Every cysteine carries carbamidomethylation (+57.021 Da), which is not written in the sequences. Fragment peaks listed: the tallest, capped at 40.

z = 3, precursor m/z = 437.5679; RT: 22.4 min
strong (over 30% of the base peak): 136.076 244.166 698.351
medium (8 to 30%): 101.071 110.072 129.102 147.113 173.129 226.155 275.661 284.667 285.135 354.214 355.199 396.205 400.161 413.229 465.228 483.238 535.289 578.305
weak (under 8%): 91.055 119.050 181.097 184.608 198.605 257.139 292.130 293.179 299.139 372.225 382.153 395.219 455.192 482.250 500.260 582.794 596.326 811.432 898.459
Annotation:
* 147.113 = y(1) +K
* 244.166 = y(2) +P
* 372.225 = y(3) +Q
* 535.289 = y(4) +Y
* 698.351 = y(5) +Y
* 811.432 = y(6) +L
* 898.459 = y(7) +S
* 413.229 = b(3) +KFH
* 500.260 = b(4) +S
* 582.794 = b(9)(2+)
* 129.102 = y(1)-H2O
* 226.155 = y(2)-H2O
* 354.214 = y(3)-H2O
* 355.199 = y(3)-NH3
* 395.219 = b(3)-H2O
* 396.205 = b(3)-NH3
* 198.605 = b(3)-NH3(2+)
* 482.250 = b(4)-H2O
* 483.238 = b(4)-NH3
* 596.326 = b(5)-NH3
* 257.139 = int. FH-CO
* 285.135 = int. FH
* 292.130 = int. YQ
* 455.192 = int. YYQ
* 101.071 = imm. Q
* 110.072 = imm. H
* 136.076 = imm. Y
Proposed sequence: KFHSLYYQPK, 99%
Modified residues: none
Molecular formula: C64H91N15O15
Precursor mass error: -0.0 ppm
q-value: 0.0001
Precursor neutral mass: 1309.682 Da

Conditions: Sample conditions: organism: Helicobacter pylori. The enzyme used for digestion was trypsin.